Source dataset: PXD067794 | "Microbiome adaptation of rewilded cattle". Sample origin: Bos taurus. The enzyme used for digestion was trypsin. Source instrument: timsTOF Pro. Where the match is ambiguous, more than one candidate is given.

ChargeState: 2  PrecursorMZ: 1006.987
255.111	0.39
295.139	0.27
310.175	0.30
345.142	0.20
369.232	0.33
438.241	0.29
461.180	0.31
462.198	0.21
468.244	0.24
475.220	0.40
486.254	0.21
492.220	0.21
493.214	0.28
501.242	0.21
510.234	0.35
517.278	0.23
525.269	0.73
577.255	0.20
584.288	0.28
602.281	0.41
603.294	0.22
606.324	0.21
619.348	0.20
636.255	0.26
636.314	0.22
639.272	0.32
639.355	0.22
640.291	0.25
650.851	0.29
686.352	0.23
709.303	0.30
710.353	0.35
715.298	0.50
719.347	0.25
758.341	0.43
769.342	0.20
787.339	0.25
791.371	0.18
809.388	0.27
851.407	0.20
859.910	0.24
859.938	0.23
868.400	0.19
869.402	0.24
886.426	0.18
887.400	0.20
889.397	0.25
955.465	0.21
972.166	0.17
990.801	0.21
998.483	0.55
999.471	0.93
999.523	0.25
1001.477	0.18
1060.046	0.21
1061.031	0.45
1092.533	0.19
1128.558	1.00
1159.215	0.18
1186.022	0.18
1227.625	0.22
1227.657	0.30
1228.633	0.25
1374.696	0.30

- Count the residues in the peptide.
  A total of 16 residues.

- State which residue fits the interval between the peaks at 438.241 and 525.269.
  Observed 87.028, residue mass 87.032, matched to serine (S).

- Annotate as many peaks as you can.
  310.175 is y2, 438.241 is y3, 525.269 is y4, 1128.558 is y9, 1227.625 is y10, 1374.696 is y11, 809.388 is y13^2+, 859.910 is y14^2+, 295.139 is b2, 510.234 is b4, 639.272 is b5, 851.407 is y14-NH3^2+, 492.220 is b4-H2O, 493.214 is b4-NH3, 868.400 is b7-NH3, 998.483 is prec-NH3^2+, 1228.633 is y10 iso1

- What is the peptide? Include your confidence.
  FFTNEFVAYQQLSQYK [almost certain]

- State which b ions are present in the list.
  b2, b4 and b5.

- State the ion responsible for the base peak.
  The signal at m/z 1128.558 is annotated y9: the last 9 residues (AYQQLSQYK), charge 1+.

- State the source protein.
  Sodium/nucleoside cotransporter (SLC28A2, F1N428), residues 488 to 503.